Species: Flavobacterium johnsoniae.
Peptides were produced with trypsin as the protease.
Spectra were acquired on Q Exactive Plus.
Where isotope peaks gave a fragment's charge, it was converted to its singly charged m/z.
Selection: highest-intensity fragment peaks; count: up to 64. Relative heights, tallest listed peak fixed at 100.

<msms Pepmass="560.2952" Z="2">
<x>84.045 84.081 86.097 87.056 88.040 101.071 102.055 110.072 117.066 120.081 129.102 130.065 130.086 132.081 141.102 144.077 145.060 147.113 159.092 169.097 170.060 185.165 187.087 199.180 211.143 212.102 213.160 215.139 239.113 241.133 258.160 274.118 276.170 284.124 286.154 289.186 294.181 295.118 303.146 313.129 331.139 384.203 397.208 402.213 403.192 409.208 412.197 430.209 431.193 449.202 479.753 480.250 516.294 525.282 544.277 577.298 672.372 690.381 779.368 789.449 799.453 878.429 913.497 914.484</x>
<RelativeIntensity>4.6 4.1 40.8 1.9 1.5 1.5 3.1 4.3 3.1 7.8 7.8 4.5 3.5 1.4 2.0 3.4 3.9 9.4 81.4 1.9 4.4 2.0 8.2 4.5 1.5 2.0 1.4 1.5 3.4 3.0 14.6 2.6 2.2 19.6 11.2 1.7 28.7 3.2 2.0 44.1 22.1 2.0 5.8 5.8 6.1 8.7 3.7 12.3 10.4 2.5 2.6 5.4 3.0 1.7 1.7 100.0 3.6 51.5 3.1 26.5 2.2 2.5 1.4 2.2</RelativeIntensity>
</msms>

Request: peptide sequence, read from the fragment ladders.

In neutral form, the 2+ precursor at m/z 560.2952 has a mass of 1118.576 Da.

From the C-terminus, the y series, with water plus one proton (19.018) as its origin:
y1 147.113: +128.095 = K
y2 294.181: +147.068 = F
y3 409.208: +115.027 = D
y5 577.298: +168.090 = maybe A + P; order not shown
y6 690.381: +113.083 = L/I
y7 789.449: +99.068 = V
From the final y ion to the full peptide (MH+): 330.13 = unidentified residues

b ions, from the N-terminus, starting at a proton (1.007):
b2 145.060: +144.053 = maybe G + S; order not shown
b3 331.139: +186.079 = W
b4 430.209: +99.070 = V

From these steps alone: <gap 144.053>WVL<gap 168.090>DFK. Mass does not tell L from I, so L stands for either.

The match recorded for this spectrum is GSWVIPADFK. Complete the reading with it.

Gap 144.053 -> GS (144.053)
Gap 168.090 -> PA (168.090)
Its calculated mass is 1118.576 Da, and the precursor gives 1118.576.

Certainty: very high, 99%
Marked peaks: 147.113 -> y1; 294.181 -> y2; 409.208 -> y3; 577.298 -> y5; 690.381 -> y6; 789.449 -> y7; 145.060 -> b2; 331.139 -> b3; 430.209 -> b4; 129.102 -> y1-H2O; 130.086 -> y1-NH3; 276.170 -> y2-H2O; 672.372 -> y6-H2O; 479.753 -> y8-NH3++; 313.129 -> b3-H2O; 412.197 -> b4-H2O; 525.282 -> b5-H2O; 117.066 -> a2; 303.146 -> a3; 402.213 -> a4; 141.102 -> internal PA-CO; 169.097 -> internal PA; 185.165 -> internal VI-CO; 211.143 -> internal IP; 213.160 -> internal VI; 258.160 -> internal WV-CO; 274.118 -> internal SW; 284.124 -> internal PAD; 286.154 -> internal WV; 397.208 -> internal IPAD; 431.193 -> internal PADF; 84.081 -> Imm-K-NH3; 86.097 -> Imm-L/I; 88.040 -> Imm-D; 120.081 -> Imm-F; 159.092 -> Imm-W